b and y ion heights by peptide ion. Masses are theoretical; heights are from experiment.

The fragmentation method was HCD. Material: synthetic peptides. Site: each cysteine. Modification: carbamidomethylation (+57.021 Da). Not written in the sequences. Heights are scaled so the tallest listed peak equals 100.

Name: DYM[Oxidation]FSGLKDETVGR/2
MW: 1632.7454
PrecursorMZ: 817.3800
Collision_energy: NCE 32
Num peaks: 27
175.119 12 y1
232.140 17 y2
279.098 40 b2
331.209 9 y3
402.714 4 y7²⁺
426.133 53 b3
432.257 21 y4
459.256 2 y8²⁺
487.767 7 y9²⁺
531.283 28 y10²⁺
561.299 44 y5
573.201 5 b4
604.817 38 y11²⁺
660.233 3 b5
676.326 52 y6
678.335 41 y12²⁺
717.255 4 b6
759.867 23 y13²⁺
804.421 60 y7
830.339 2 b7
917.505 22 y8
974.527 79 y9
1061.559 100 y10
1073.461 5 b9
1202.503 1 b10
1208.627 70 y11
1355.662 4 y12

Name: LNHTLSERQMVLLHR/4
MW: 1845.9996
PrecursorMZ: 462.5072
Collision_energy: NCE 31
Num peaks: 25
156.593 9 y2²⁺
175.119 49 y1
213.135 12 y3²⁺
228.134 11 b2
269.677 9 y4²⁺
312.178 66 y2
360.525 11 b9³⁺
365.193 8 b3
423.568 3 y10³⁺
425.262 100 y3
466.241 6 b4
476.254 6 b8²⁺
538.346 79 y4
540.283 77 b9²⁺
540.631 26 y13³⁺
578.646 14 y14³⁺
579.325 11 b5
591.332 6 y9²⁺
605.803 55 b10²⁺
634.848 34 y10²⁺
637.414 8 y5
655.338 45 b11²⁺
691.390 19 y11²⁺
711.880 6 b12²⁺
741.914 29 y12²⁺

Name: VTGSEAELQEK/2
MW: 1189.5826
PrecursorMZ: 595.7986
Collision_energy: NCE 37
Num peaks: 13
147.113 100 y1
201.123 62 b2
258.145 26 b3
276.155 25 y2
404.214 26 y3
467.230 9 y8²⁺
517.298 45 y4
646.341 25 y5
717.378 52 y6
846.420 21 y7
933.452 24 y8
990.474 69 y9
1091.521 35 y10

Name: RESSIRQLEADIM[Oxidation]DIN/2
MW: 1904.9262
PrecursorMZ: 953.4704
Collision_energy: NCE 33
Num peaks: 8
133.061 3 y1
286.151 6 b2
550.296 14 b9²⁺
585.815 5 b10²⁺
643.328 100 b11²⁺
699.870 3 b12²⁺
729.400 3 b6
830.902 32 b14²⁺